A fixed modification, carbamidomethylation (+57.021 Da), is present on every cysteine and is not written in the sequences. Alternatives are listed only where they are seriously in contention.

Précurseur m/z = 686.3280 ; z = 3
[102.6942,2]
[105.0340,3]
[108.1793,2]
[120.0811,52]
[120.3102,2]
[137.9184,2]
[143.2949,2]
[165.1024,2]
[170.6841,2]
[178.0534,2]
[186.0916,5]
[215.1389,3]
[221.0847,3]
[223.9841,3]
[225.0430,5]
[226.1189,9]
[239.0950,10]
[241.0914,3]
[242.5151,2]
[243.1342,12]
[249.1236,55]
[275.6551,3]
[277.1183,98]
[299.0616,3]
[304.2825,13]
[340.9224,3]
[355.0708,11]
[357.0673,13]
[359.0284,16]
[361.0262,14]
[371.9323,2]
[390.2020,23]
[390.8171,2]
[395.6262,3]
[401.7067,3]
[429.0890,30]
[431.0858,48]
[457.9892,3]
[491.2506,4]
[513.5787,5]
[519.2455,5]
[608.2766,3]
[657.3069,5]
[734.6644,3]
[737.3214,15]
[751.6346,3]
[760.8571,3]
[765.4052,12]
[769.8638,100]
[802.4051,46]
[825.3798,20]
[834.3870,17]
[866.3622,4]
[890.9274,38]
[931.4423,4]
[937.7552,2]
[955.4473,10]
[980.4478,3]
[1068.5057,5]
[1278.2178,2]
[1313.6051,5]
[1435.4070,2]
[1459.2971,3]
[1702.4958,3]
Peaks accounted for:
| m/z | ion |
|---|---|
| 120.0811 | Imm-F |
| 215.1389 | internal EI-28 |
| 226.1189 | internal PQ |
| 243.1342 | internal EI |
| 249.1236 | a2 |
| 277.1183 | b2 |
| 390.2020 | b3 |
| 401.7067 | y8^2+ |
| 491.2506 | a4 |
| 519.2455 | b4 |
| 608.2766 | internal PQSSAH |
| 657.3069 | y13^2+ |
| 760.8571 | y15-18^2+ |
| 769.8638 | y15^2+ |
| 802.4051 | y8 |
| 825.3798 | b16-17^2+ |
| 834.3870 | y16^2+ |
| 890.9274 | y17^2+ |
| 931.4423 | y9 |
| 955.4473 | y18^2+ |
| 1068.5057 | y10 |
| 1313.6051 | y13 |
Shortlist:
* FEIEPQSSAHEPGGSLSER, strong, 90%
Error: +6.0 ppm; Cleavages seen: 8 of 18; Order not fixed by the main ion series: P5-Q6, S7-A9, P12-R19

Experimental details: This one is from Homo sapiens. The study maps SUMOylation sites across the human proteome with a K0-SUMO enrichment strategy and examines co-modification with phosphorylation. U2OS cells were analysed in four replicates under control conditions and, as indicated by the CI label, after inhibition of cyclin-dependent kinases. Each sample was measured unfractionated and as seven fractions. Conditions of this sample: strain: U2OS; material: cells; extract: SUMO-modified peptides enriched; method: Q Exactive HF, fractionated; fraction: fraction 1. Digestion was done with trypsin. Fragmented by HCD.